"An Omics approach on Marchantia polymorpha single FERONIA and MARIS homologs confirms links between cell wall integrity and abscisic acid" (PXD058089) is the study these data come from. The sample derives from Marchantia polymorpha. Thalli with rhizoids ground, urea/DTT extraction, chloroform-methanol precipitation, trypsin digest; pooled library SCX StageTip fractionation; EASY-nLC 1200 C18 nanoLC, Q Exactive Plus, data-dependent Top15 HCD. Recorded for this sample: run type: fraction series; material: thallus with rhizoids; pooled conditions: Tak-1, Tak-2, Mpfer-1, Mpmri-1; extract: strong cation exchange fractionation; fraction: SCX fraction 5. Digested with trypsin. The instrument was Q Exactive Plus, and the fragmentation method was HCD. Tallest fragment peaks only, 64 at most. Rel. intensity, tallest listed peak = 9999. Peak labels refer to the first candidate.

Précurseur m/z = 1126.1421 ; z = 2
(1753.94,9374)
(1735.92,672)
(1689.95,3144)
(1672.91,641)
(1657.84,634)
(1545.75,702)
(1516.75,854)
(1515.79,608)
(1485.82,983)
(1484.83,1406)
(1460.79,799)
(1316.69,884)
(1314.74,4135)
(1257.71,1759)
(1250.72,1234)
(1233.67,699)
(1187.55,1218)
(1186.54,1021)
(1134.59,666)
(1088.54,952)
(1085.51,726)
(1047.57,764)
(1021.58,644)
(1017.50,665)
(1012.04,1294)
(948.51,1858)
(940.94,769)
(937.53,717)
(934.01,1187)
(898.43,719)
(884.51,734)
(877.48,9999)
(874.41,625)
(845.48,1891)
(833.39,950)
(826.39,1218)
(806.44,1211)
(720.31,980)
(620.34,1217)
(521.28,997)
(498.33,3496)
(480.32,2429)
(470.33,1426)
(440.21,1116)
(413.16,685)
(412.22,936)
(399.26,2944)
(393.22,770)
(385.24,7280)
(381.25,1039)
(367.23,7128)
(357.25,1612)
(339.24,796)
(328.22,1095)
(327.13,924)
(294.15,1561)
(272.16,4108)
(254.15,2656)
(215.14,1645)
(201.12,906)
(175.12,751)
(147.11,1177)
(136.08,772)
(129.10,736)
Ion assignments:
ion	m/z
y1 +K	147.11
y2 +M[Oxidation]	294.15
y3 +V	393.22
y4 +Q	521.28
y5 +V	620.34
y9	948.51
y10 +V	1047.57
y12 +PL	1257.71
y13 +G	1314.74
y15 +GI	1484.83
y18 +PGD	1753.94
y18++	877.48
y19++ +L	934.01
b3 +AVT	272.16
b4 +L	385.24
b5 +L	498.33
b10	937.53
y1-H2O	129.10
y9-CH4SO	884.51
y18-CH4SO	1689.95
y18-H2O	1735.92
y18-CH4SO++	845.48
b3-H2O	254.15
b4-H2O	367.23
b5-H2O	480.32
b9-H2O	806.44
a4	357.25
a5	470.33
int(VT)	201.12
int(TL)	215.14
int(PGDG)	327.13
int(TLL)	328.22
int(LLPG)	381.25
int(PGDGI)	440.21
Peptide: AVTLLPGDGIGPLVTGAVVQVM[Oxidation]K - 99%
Bond coverage: 13 of 22 | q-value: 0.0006 | Species: Marchantia polymorpha